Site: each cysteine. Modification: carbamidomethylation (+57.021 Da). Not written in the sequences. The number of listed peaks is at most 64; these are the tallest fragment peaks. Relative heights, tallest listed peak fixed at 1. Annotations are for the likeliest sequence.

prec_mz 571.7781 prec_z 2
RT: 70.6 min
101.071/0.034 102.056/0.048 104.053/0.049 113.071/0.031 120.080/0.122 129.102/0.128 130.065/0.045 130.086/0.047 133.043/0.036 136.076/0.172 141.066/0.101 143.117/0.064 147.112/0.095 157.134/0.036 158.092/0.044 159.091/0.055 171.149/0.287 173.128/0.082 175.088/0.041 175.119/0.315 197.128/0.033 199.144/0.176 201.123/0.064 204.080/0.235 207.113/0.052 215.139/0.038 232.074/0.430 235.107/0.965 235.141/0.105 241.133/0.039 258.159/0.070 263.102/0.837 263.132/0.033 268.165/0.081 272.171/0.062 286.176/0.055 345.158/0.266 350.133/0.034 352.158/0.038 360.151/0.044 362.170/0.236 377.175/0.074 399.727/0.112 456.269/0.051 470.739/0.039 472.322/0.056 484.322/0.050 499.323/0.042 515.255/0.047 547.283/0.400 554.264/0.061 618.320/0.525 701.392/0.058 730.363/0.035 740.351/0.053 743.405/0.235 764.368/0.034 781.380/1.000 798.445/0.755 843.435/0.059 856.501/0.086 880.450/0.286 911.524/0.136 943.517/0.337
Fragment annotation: 120.080 is F immonium, 136.076 is Y immonium, 158.092 is y1-NH3, 173.128 is int. LS-CO, 175.119 is y1, 201.123 is int. LS, 235.107 is a2, 263.102 is b2, 360.151 is y3-NH3, 362.170 is b3, 377.175 is y3, 547.283 is y5, 618.320 is y6, 781.380 is y7, 880.450 is y8
Leading candidate: DFVYAGLSDR [0.99]
Mods: none
Elemental formula: C51H75N13O17
Monoisotopic mass: 1141.5404 Da
Matched intensity: 50%
Cleavages seen: 6 of 9
From protein: AAA+ ATPase domain-containing protein (AXG93_3559s1040, A0A176WL01)
Protein's organism: Marchantia polymorpha
Measured neutral mass: 1141.542 Da
Order not shown by the fragments: D1-F2, G6-L7, S8-D9

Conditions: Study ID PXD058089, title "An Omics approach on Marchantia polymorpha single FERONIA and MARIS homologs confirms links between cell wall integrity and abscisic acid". Organism(s): Marchantia polymorpha. Sample details: run type: fraction series; material: thallus with rhizoids; pooled conditions: Tak-1, Tak-2, Mpfer-1, Mpmri-1; extract: strong cation exchange fractionation; fraction: SCX fraction 6. The proteins had been digested by trypsin. MS instrument: Q Exactive Plus | fragmentation: HCD.